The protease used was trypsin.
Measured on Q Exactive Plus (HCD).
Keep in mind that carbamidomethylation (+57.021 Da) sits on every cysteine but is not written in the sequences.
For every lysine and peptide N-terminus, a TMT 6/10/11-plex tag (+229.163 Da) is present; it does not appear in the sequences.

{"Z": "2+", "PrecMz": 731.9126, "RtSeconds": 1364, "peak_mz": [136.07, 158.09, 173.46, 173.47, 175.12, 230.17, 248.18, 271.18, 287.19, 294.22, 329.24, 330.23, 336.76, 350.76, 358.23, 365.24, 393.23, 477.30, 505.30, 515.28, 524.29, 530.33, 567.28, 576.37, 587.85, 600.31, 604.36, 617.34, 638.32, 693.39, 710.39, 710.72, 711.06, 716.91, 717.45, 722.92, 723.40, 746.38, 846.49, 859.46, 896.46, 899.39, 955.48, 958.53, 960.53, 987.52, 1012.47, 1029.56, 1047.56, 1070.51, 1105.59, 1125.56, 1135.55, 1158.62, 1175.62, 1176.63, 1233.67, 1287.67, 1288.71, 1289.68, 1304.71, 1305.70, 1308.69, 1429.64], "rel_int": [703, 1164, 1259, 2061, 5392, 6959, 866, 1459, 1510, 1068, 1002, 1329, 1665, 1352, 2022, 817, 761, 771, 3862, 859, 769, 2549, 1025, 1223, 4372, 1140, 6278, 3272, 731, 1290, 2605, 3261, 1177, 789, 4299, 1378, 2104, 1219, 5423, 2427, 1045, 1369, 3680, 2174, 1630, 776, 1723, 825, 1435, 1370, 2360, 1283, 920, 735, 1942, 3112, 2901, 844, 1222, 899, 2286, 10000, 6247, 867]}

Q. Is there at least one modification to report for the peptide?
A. Negative.

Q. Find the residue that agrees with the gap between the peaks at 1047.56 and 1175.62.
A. They sit 128.06 apart, and that matches glutamine (Q) (residue mass 128.06).

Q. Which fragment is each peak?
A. 175.12 is y1 +R | 617.34 is y5 | 746.38 is y6 +E | 859.46 is y7 +L | 958.53 is y8 +V | 1105.59 is y9 +F | 1176.63 is y10 +A | 287.19 is b1 +G | 358.23 is b2 +A | 505.30 is b3 +F | 604.36 is b4 +V | 717.45 is b5 +L | 846.49 is b6 +E | 960.53 is b7 +N | 1047.56 is b8 +S | 1175.62 is b9 +Q | 1288.71 is b10 +L | 158.09 is y1-NH3 | 271.18 is y2-NH3 | 600.31 is y5-NH3 | 1029.56 is b8-H2O | 330.23 is a2 | 477.30 is a3 | 576.37 is a4 | 723.40 is precursor-NH3^2 | 230.17 is cleaved tag

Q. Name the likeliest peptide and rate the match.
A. GAFVLENSQLR (very high, 99%)

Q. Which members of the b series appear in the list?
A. b1, b2, b3, b4, b5, b6, b7, b8, b9 and b10.